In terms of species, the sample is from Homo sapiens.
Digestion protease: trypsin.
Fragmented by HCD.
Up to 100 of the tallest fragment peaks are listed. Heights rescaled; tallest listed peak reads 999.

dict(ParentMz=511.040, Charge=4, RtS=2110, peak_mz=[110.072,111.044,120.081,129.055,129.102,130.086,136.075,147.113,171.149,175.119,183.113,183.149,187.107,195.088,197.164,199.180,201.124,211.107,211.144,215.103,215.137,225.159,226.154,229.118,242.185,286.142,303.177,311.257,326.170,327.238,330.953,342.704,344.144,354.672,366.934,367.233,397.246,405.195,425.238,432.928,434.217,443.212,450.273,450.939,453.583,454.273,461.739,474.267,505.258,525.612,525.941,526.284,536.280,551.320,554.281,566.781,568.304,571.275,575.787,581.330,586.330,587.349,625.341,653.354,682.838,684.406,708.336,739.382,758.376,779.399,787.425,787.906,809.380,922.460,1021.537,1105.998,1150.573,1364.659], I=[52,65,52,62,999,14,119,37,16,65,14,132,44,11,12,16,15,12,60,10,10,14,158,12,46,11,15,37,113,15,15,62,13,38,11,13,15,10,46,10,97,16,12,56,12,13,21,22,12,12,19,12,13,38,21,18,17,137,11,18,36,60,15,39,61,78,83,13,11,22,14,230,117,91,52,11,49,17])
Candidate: LKPKPIDVQ(deam)VITHHMQR [0.99]
Monoisotopic mass: 2040.1303 Da | Matched intensity: 40% | Bond coverage: 14 of 16 | From protein: Actin-related protein 3 (ACTR3, P61158) | Protein's organism: Homo sapiens | Stretches of unproven order: L1-K2, D7-V8
Fragment matches: {"y1 +R": 175.119, "y2 +Q": 303.177, "y3 +M": 434.217, "y4 +H": 571.275, "y4^2": 286.142, "y5 +H": 708.336, "y5^2": 354.672, "y6 +T": 809.380, "y6^2": 405.195, "y7 +I": 922.460, "y7^2": 461.739, "y8 +V": 1021.537, "y9 +Q(deam)": 1150.573, "y9^2": 575.787, "y11 +DV": 1364.659, "y11^2": 682.838, "y12^2 +I": 739.382, "y13^2 +P": 787.906, "y13^3": 525.612, "y14^3 +K": 568.304, "b2 +LK": 242.185, "y9-18^2": 566.781, "y13-17^2": 779.399, "b2-17": 225.159, "internal PID": 326.170, "internal DVQ(deam)": 344.144, "internal PIDV": 425.238, "internal DVQ(deam)V": 443.212, "internal PKPID": 551.320, "internal PIDVQ(deam)": 554.281, "internal PIDVQ(deam)V": 653.354, "imm. H": 110.072, "y13^3+i": 525.941}